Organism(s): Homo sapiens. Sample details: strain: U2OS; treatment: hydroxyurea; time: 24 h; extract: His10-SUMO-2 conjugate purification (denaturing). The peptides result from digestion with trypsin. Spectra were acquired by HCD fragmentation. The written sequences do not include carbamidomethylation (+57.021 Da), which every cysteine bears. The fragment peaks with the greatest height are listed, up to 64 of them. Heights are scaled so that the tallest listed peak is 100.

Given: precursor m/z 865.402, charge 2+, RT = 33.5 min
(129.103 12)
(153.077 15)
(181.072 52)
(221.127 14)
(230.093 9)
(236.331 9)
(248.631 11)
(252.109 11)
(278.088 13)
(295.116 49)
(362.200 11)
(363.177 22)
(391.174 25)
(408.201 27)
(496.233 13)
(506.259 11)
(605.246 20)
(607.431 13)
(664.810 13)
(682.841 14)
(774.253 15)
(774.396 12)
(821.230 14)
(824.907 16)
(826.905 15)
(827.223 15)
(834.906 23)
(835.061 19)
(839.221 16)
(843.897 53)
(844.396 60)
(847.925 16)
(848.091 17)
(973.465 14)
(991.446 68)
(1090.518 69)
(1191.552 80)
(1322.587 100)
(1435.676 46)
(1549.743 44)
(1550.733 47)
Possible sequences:
#1 (+43.01)-HNLMTVEQNNGSSQK: 99%
Calculated mass: 1728.7849 Da; Cleavages seen: 8 of 14; From protein: Serine/threonine-protein kinase PRP4 homolog (PRP4K, Q13523); Protein positions: 611-625; Species: Homo sapiens; Neutral mass: 1728.789 Da
Assignments:
m/z 362.200: y(3) +SQK
m/z 506.259: y(5) +GS
m/z 991.446: y(9)
m/z 496.233: y(9)^2
m/z 1090.518: y(10) +V
m/z 1191.552: y(11) +T
m/z 1322.587: y(12) +M
m/z 1435.676: y(13) +L
m/z 1549.743: y(14) +N
m/z 181.072: b(1) +(+43.01)-H
m/z 295.116: b(2) +N
m/z 408.201: b(3) +L
m/z 129.103: y(1)-18
m/z 844.396: y(8)-18
m/z 278.088: b(2)-17
m/z 391.174: b(3)-17
m/z 153.077: a(1)
m/z 1550.733: y(14) M+1